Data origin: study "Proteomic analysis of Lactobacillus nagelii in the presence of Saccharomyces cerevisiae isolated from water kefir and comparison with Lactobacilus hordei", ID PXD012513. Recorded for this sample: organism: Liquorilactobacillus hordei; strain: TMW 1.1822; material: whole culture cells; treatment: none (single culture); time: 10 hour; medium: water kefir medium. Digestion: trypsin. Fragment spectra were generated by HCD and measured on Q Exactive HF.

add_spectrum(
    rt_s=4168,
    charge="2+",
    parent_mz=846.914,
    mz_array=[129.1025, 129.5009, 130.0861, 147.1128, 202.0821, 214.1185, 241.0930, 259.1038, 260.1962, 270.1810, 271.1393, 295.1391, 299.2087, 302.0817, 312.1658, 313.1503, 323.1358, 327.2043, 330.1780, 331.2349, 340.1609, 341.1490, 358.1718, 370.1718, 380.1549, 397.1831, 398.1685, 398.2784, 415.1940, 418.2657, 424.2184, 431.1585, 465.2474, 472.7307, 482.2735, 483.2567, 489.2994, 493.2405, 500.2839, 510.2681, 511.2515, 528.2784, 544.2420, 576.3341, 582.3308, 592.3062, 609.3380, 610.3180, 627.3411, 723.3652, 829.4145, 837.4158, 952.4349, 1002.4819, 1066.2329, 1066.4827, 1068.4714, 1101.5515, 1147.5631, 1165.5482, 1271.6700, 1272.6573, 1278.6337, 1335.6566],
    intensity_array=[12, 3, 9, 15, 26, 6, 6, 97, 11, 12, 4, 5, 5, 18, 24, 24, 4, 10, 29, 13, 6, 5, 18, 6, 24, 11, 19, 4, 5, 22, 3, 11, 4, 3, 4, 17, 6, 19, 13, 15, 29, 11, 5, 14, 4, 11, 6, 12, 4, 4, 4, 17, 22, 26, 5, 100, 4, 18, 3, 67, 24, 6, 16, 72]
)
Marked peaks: 147.1128: y1, 260.1962: y2, 331.2349: y3, 418.2657: y4, 489.2994: y5, 576.3341: y6, 723.3652: y7, 837.4158: y8, 952.4349: y9, 1066.4827: y10, 1165.5482: y11, 1278.6337: y12, 1335.6566: y13, 202.0821: b2, 259.1038: b3, 358.1718: b4, 415.1940: b5, 528.2784: b6, 627.3411: b7, 129.1025: y1-H2O, 130.0861: y1-NH3, 1002.4819: y10-CH4SO, 1101.5515: y11-CH4SO, 241.0930: b3-H2O, 340.1609: b4-H2O, 341.1490: b4-NH3, 397.1831: b5-H2O, 398.1685: b5-NH3, 510.2681: b6-H2O, 511.2515: b6-NH3, 609.3380: b7-H2O, 610.3180: b7-NH3, 330.1780: a4, 500.2839: a6, 214.1185: internal VN, 270.1810: internal VGL, 271.1393: internal NGV, 327.2043: internal LVN
Best hit: SNGVGLVNDNM(ox)SASALK (99%)
Mods: oxidation on M11
Molecular formula: C68H117N21O27S
Backbone bonds with an ion: 15 of 16
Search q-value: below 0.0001
Protein match: BMP family ABC transporter substrate-binding protein (BSQ49_11380, A0A3Q8CY96)
Order not shown by the fragments: S1-N2